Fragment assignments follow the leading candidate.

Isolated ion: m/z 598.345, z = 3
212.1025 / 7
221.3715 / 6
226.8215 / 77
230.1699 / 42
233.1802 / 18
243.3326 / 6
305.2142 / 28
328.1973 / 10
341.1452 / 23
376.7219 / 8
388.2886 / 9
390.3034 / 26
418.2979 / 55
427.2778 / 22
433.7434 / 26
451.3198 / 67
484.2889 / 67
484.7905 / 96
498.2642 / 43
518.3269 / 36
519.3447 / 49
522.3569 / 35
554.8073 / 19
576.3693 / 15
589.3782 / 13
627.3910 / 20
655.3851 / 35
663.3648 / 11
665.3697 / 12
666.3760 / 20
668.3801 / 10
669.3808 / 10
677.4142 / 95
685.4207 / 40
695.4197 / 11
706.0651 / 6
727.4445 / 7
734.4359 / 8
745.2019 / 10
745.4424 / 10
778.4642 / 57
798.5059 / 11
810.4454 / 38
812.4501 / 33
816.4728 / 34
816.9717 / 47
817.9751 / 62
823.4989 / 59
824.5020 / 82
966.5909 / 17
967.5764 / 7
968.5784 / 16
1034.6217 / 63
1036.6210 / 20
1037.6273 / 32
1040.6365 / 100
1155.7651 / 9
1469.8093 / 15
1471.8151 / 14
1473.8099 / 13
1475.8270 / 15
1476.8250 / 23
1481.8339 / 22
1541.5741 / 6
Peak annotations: 451.3198 = y1, 522.3569 = y2, 685.4207 = y3, 798.5059 = y4, 518.3269 = b2, 655.3851 = b3, 328.1973 = b3^2, 376.7219 = b4^2, 433.7434 = b5^2, 498.2642 = b6^2, 554.8073 = b7^2, 627.3910 = a3, 305.2142 = cleaved tag
Shortlist:
1) (+304.21)-VNHPNELYAK(+304.21), probability 0.99
Modified residues: a TMTpro tag on the N-terminus and a TMTpro tag on K10
Monoisotopic mass: 1792.0129 Da
Matched intensity: 20%
Taxon: Bdellovibrio bacteriovorus
Order not shown by the fragments: V1-N2

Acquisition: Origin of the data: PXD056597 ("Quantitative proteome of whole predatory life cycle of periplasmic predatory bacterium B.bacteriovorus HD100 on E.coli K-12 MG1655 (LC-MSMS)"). This one is from Bdellovibrio bacteriovorus HD100. The sample: strain: HD100 and K-12 MG1655; material: cell pellet; genotype: wild type; medium: Ca/HEPES buffer. Protease: trypsin. Acquired on Orbitrap Fusion Lumos.